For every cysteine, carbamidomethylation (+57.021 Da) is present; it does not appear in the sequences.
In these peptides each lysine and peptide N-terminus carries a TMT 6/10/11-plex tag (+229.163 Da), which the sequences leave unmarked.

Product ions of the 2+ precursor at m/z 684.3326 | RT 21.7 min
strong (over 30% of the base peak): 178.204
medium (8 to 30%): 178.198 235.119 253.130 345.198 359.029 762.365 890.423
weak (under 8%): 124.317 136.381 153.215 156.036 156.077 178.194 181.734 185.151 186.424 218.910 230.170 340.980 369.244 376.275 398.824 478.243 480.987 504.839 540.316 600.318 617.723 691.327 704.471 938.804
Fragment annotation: {"y1 +H": 156.077, "y2 +P": 253.130, "y4 +PQ": 478.243, "b1 +D": 345.198, "b4 +SVC": 691.327, "b5 +A": 762.365, "b6 +Q": 890.423, "y2-H2O": 235.119, "cleaved tag": 230.170}
Sequence: DSVCAQPQPH [very strong, 99%]
Molecular formula: C54[13C]4H91N16[15N]O19S
Error: +0.3 ppm
Share of listed intensity explained: 29%
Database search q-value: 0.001
Protein match: 60 kDa lysophospholipase (Aspg, A0JNU3)
Position in protein: 555-564
Species: Mus musculus
Measured neutral mass: 1366.651 Da
Residues the ladder does not order: S2-C4, P7-Q8

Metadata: Sample species: Mus musculus. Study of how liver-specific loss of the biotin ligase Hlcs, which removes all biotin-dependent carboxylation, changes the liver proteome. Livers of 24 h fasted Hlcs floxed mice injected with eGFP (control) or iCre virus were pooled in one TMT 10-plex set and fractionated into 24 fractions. Conditions of this sample: run type: fraction series; material: liver; genotype: Hlcs floxed; time: 24 h fasted; tmt mix: eGFP-injected control and iCre-injected Hlcs liver knockout; fraction: 13. Proteins were proteolysed with trypsin. Note that the data were acquired on Orbitrap Fusion Lumos with HCD fragmentation.